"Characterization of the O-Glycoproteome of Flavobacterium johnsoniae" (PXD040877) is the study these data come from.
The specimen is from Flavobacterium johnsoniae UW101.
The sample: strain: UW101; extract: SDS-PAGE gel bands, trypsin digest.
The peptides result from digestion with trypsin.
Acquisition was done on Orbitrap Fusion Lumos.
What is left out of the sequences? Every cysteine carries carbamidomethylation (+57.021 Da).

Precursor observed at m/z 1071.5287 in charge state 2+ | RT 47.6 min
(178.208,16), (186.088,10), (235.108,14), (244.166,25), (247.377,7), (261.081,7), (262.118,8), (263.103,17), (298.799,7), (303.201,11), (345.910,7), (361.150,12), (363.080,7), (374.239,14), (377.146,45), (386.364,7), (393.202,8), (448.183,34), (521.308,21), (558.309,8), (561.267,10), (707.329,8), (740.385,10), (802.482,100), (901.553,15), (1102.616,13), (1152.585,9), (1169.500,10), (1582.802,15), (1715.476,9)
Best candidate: DFNALNSDYNSVPALFAGVK (confidence 99%)
Modified residues: none | Elemental formula: C97H144N24O31 | Precursor mass error: -0.0 ppm | Share of listed intensity explained: 65% | Bonds covered: 10 of 19 | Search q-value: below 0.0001 | From protein: Peptidase subfamily M43A (Fjoh_4597, A5FB17) | Protein positions: 111-130 | Protein's organism: Flavobacterium johnsoniae | Neutral mass: 2141.043 Da
Annotated peaks: 802.482 y8 | 377.146 b3 | 448.183 b4 | 521.308 y5 | 263.103 b2 | 901.553 y9 | 374.239 y4 | 235.108 a2 | 1102.616 y11 | 303.201 y3 | 186.088 internal-NA | 561.267 b5 | 262.118 internal-FN